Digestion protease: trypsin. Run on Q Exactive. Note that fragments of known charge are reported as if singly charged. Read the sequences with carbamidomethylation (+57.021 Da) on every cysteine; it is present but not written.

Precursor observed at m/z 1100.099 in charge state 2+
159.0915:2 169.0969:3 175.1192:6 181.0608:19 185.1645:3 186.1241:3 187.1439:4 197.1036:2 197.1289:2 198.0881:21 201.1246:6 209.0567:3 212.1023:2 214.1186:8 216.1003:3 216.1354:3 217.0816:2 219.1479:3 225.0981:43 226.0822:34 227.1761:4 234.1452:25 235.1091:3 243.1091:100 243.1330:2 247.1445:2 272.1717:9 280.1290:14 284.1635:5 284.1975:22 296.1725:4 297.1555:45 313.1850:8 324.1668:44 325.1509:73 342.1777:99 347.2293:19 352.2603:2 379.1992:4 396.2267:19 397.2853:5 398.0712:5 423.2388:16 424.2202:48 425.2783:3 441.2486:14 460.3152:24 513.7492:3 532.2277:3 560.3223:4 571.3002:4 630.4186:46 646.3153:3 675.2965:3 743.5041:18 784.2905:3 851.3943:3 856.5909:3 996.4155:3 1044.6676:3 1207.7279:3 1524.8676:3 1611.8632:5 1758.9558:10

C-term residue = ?
Lysine, K.

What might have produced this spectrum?
1. QNVVFSSETYSTLIGLLLSK: high, 99%

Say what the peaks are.
234.1452 y2; 347.2293 y3; 460.3152 y4; 630.4186 y6; 743.5041 y7; 856.5909 y8; 1044.6676 y10; 1207.7279 y11; 1524.8676 y14; 1758.9558 y16; 243.1091 b2; 342.1777 b3; 441.2486 b4; 216.1354 y2-H2O; 225.0981 b2-H2O; 226.0822 b2-NH3; 324.1668 b3-H2O; 325.1509 b3-NH3; 423.2388 b4-H2O; 424.2202 b4-NH3; 186.1241 internal-NV-CO; 201.1246 internal-LS; 214.1186 internal-NV; 217.0816 internal-SE; 219.1479 internal-VF-CO; 227.1761 internal-LI; 235.1091 internal-FS; 247.1445 internal-VF; 284.1975 internal-LIG; 313.1850 internal-NVV

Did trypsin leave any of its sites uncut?
No missed sites.

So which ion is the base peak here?
The signal at m/z 243.1091 corresponds to b2, namely the first 2 residues (QN), charge 1+.